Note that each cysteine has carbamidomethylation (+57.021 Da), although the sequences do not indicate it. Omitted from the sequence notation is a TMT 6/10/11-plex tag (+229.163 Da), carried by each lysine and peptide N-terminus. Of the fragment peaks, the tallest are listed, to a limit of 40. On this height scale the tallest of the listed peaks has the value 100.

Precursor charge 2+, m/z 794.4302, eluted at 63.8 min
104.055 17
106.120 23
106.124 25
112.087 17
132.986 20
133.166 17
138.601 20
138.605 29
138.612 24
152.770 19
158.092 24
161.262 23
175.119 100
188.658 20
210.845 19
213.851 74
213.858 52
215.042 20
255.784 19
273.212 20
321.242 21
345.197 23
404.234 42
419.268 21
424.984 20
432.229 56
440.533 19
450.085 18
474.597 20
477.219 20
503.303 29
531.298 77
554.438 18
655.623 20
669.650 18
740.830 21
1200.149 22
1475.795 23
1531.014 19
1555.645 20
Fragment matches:
175.119	y1
345.197	b1
432.229	b2
531.298	b3
158.092	y1-17
404.234	a2
503.303	a3
112.087	Imm-R-17
Candidate: DSVLTPSQQIDR [high]
Mods: only the fixed ones; Chemical formula: C64[13C]4H115N18[15N]O24; Theoretical neutral mass: 1586.8467 Da; Error: -0.5 ppm; Backbone bonds with an ion: 4 of 11; Protein: LD07883p (Dmel\CG10375, Q9VCH9); Position in protein: 31-42; Species: Drosophila melanogaster; Neutral mass: 1586.846 Da; Residues the ladder does not order: L4-D11

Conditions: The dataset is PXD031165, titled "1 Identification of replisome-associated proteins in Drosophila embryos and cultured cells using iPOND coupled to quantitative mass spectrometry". Sampled organism(s): Drosophila melanogaster. The sample: material: whole embryos; time: 3-5 h after egg laying (post-MZT); extract: iPOND streptavidin pull-down of EdU-labelled nascent chromatin; multiplexed conditions: EdU pulse and thymidine chase replicates. Proteolytic enzyme: trypsin. Fragmentation used: HCD.